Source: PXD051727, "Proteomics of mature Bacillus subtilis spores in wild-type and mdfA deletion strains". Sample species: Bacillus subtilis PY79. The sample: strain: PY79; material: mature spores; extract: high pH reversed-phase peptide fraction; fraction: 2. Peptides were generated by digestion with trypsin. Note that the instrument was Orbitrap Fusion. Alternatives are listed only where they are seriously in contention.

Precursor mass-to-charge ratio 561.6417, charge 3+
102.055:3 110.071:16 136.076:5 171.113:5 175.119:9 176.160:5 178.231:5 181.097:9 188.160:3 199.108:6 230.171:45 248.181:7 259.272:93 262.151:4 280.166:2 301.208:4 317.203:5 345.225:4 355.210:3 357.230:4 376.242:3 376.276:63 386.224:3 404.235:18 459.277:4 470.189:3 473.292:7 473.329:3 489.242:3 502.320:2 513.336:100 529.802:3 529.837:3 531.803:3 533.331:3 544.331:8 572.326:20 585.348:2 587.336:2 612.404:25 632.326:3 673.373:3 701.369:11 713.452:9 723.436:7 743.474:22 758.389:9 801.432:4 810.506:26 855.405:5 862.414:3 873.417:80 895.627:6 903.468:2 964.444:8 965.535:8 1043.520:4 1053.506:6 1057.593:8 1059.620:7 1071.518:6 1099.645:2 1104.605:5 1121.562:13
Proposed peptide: [+229.1629]-SSPAEGDPTVHK[+229.1629]
Confidence in the match: confident
Chemical formula: C67[13C]8H121N17[15N]2O24
Error: -0.5 ppm
Intensity explained: 66%
Cleavages seen: 10 of 11
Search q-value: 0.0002
Measured neutral mass: 1681.903 Da
Fragment annotation: 376.276 -> y1; 513.336 -> y2; 612.404 -> y3; 713.452 -> y4; 357.230 -> y4²⁺; 810.506 -> y5; 317.203 -> b1; 404.235 -> b2; 572.326 -> b4; 701.369 -> b5; 758.389 -> b6; 873.417 -> b7; 1071.518 -> b9; 965.535 -> y7-NH3; 386.224 -> b2-H2O; 855.405 -> b7-H2O; 1053.506 -> b9-H2O; 376.242 -> a2; 473.292 -> a3; 544.331 -> a4; 673.373 -> a5; 1043.520 -> a9; 171.113 -> PT-CO internal; 181.097 -> PT-H2O internal; 199.108 -> PT internal; 470.189 -> PAEGD internal; 102.055 -> immonium E; 110.071 -> immonium H; 230.171 -> tag ion